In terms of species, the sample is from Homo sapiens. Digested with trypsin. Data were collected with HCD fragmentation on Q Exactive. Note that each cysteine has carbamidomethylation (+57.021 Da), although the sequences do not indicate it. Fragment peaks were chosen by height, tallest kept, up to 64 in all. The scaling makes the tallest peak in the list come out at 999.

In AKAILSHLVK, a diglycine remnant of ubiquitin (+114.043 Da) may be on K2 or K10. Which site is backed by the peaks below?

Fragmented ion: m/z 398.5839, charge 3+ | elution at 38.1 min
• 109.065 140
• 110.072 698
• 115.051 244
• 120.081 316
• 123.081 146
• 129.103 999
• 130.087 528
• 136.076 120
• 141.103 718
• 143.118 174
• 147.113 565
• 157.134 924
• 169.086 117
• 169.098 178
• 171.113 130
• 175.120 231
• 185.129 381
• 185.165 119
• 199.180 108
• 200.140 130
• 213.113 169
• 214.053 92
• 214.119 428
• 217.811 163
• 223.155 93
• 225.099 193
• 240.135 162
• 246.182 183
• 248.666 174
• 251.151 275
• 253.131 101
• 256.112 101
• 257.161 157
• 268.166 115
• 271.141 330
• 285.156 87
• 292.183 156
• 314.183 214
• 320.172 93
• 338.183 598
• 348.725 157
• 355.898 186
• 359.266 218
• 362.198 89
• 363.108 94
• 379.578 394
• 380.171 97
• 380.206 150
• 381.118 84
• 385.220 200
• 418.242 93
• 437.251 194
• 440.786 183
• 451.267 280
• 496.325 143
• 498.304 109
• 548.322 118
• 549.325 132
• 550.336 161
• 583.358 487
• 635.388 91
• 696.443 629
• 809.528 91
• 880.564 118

K2 accounts for y(1) at 147.113, y(5) at 583.358 and y(6) at 696.443, which K10 cannot do. Position of the modification: K2. Written out: AK[GG]AILSHLVK.

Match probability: 0.99
Peaks accounted for: y(1)-H2O 129.103, H immonium 110.072, y(6) 696.443, int. LSH 338.183, y(1) 147.113, y(1)-NH3 130.087, y(5) 583.358, int. ILSH 451.267, y(3) 359.266, b(2) 314.183, b(3) 385.220, int. SHLV 437.251, y(2) 246.182, y(8) 2+ 440.786, y(4) 2+ 248.666, y(6) 2+ 348.725, y(5) 2+ 292.183, y(4) 496.325, y(8) 880.564, b(4) 498.304, int. LSH-H2O 320.172, b(7) 2+ 418.242, y(7) 809.528